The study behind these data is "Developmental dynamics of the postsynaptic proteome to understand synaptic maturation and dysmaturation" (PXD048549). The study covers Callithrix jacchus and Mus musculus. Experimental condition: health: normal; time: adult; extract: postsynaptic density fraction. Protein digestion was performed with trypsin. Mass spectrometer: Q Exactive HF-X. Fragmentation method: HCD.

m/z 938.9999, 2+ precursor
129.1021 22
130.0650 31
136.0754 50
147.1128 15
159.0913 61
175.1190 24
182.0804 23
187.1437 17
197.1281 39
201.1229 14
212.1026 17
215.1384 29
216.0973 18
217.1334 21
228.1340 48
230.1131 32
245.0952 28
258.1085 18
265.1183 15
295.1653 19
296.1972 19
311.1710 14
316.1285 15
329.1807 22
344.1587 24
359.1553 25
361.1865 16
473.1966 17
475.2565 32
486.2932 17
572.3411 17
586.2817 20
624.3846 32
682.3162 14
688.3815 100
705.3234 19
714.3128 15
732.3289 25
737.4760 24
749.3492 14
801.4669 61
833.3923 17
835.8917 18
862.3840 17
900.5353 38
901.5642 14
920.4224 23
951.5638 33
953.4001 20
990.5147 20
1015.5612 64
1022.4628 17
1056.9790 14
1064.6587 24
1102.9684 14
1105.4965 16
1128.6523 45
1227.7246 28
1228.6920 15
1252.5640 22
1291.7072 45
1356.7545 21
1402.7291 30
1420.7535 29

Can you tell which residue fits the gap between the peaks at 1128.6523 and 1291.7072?
Measured gap 163.0549 versus residue mass 163.0633: a match to tyrosine (Y).

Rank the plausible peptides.
* INTQEYLDVLGRPM[Oxidation]VL	0.99

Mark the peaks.
Y immonium 136.0754
b2 228.1340
b3-H2O 311.1710
b3 329.1807
int NTQ 344.1587
int TQE 359.1553
int NTQE 473.1966
y4 475.2565
b5 586.2817
y6-CH4SO 624.3846
y6 688.3815
b6-NH3 732.3289
b6 749.3492
y7 801.4669
y8 900.5353
y9-CH4SO 951.5638
y9 1015.5612
y10 1128.6523
y11 1291.7072
y12-CH4SO 1356.7545
b12 1402.7291
y12 1420.7535

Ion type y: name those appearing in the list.
y4, y6, y7, y8, y9, y10, y11 and y12.

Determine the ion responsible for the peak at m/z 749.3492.
The annotation at m/z 749.3492 is b6, which stands for the first 6 residues (INTQEY), charge 1+.

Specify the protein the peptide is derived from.
Voltage-dependent calcium channel subunit alpha-2/delta-2 (Cacna2d2, Q6PHS9, Mus musculus), residues 463 to 478; the same sequence is also encoded elsewhere (other genes: 3).